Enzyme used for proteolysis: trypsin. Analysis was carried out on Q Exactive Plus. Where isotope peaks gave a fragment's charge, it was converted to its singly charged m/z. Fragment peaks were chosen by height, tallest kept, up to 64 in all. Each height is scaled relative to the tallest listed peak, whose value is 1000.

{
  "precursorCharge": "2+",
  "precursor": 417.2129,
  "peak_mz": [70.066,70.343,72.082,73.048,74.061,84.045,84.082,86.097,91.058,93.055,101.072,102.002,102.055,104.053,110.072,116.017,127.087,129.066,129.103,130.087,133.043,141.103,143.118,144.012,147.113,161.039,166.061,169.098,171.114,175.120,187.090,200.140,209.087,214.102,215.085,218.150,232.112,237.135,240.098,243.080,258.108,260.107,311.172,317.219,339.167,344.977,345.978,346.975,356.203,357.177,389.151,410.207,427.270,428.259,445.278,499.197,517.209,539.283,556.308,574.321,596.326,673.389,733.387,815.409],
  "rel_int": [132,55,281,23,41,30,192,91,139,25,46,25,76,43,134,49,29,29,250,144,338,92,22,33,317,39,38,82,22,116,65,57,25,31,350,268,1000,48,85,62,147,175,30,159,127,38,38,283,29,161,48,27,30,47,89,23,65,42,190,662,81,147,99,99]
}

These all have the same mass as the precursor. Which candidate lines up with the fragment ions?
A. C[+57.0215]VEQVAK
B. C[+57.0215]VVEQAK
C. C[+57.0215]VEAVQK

C[+57.0215]VEQVAK, choice A. Matching the b and y ions to the spectrum gives 9 for A, 5 for B and 6 for C.

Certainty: 0.99
Marked peaks:
- imm V, 72.082
- imm E-H2O, 84.045
- imm K-NH3, 84.082
- imm Q, 101.072
- imm E, 102.055
- y1-H2O, 129.103
- y1-NH3, 130.087
- a1, 133.043
- internal VA-CO, 143.118
- y1, 147.113
- internal VA, 171.114
- y2-H2O, 200.140
- y2, 218.150
- a2, 232.112
- internal EQ-H2O, 240.098
- internal EQ, 258.108
- b2, 260.107
- y3, 317.219
- internal VEQ-H2O, 339.167
- internal VEQ, 357.177
- b3, 389.151
- y4-H2O, 427.270
- y4, 445.278
- b4-H2O, 499.197
- b4, 517.209
- y5-H2O, 556.308
- y5, 574.321
- y6, 673.389